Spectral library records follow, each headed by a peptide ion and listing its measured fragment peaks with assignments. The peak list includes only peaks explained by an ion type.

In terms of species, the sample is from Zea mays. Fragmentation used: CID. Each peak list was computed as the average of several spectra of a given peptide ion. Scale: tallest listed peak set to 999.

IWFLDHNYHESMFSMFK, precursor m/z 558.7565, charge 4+
#1 (294.177, 589) (y2)
#2 (512.247, 676) (y4)
#3 (572.240, 626) (y9^2)
#4 (644.943, 561) (y15^3)
#5 (659.314, 717) (y5)
#6 (779.322, 638) (y12^2)
#7 (790.347, 999) (y6)
#8 (836.836, 698) (y13^2)
#9 (877.382, 847) (y7)
#10 (893.377, 685) (y14^2)
#11 (966.911, 609) (y15^2)
#12 (1006.425, 658) (y8)
Confidence in the match: 99%

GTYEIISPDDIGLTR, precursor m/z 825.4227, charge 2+
#1 (293.109, 80) (int. YE)
#2 (304.124, 91) (b3-H2O)
#3 (322.135, 45) (b3)
#4 (406.190, 78) (int. YEI)
#5 (423.180, 97) (a4)
#6 (433.165, 69) (b4-H2O)
#7 (446.264, 67) (y4)
#8 (451.175, 479) (b4)
#9 (536.263, 207) (a5)
#10 (546.247, 200) (b5-H2O)
#11 (559.348, 75) (y5)
#12 (564.258, 594) (b5)
#13 (600.328, 26) (y11^2)
#14 (649.346, 101) (a6)
#15 (659.331, 123) (b6-H2O)
#16 (674.373, 58) (y6)
#17 (677.341, 347) (b6)
#18 (736.375, 43) (a7)
#19 (764.372, 220) (b7)
#20 (789.400, 45) (y7)
#21 (816.406, 43) (precursor-H2O^2)
#22 (816.907, 50) (precursor-H2O^2 isotope)
#23 (886.451, 788) (y8)
#24 (973.482, 999) (y9)
#25 (1086.565, 613) (y10)
#26 (1199.648, 150) (y11)
#27 (1328.691, 35) (y12)
#28 (1329.693, 36) (y12 isotope)
Confidence in the match: 99%

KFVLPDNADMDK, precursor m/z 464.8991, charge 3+
#1 (276.166, 175) (b2)
#2 (375.233, 581) (b3)
#3 (488.319, 979) (b4)
#4 (508.201, 581) (y4)
#5 (579.239, 857) (y5)
#6 (585.371, 215) (b5)
#7 (693.264, 999) (y6)
#8 (700.400, 367) (b6)
#9 (791.279, 228) (y7-NH3)
#10 (808.301, 597) (y7)
#11 (814.437, 204) (b7)
#12 (888.327, 725) (y8-NH3)
#13 (983.474, 194) (b9-NH3)
Confidence in the match: 99%